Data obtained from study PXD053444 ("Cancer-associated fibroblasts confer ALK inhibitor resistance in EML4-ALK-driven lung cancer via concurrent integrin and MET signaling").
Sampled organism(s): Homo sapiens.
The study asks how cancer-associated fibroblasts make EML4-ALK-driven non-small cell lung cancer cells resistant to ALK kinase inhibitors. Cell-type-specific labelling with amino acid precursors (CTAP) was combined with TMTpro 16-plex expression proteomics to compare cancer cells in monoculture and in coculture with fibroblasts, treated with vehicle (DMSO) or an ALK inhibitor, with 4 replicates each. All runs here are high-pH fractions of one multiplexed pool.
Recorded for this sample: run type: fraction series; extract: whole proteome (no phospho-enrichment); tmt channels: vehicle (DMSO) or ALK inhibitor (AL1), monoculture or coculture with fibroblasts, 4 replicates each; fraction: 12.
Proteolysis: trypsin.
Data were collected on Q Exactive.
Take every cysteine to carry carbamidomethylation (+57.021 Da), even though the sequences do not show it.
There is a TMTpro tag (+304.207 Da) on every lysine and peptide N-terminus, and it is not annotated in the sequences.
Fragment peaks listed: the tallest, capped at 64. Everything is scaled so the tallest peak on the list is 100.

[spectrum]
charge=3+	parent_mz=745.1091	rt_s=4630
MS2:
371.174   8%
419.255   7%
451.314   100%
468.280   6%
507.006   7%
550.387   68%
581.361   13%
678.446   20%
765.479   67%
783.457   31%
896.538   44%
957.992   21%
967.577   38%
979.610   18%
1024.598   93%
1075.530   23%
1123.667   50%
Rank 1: YITTIAGVMTLSQVK, 99%
Modifications: only the fixed ones
Elemental formula: C89[13C]14H175N19[15N]4O28S
Monoisotopic mass: 2232.3049 Da
Precursor error: +0.3 ppm
Share of listed intensity explained: 89%
Peak assignments: 451.31 is y1 | 468.28 is b1 | 550.39 is y2 | 581.36 is b2 | 678.45 is y3 | 765.48 is y4 | 783.46 is b4 | 896.54 is b5 | 967.58 is b6 | 979.61 is y6 | 1024.60 is b7 | 1123.67 is b8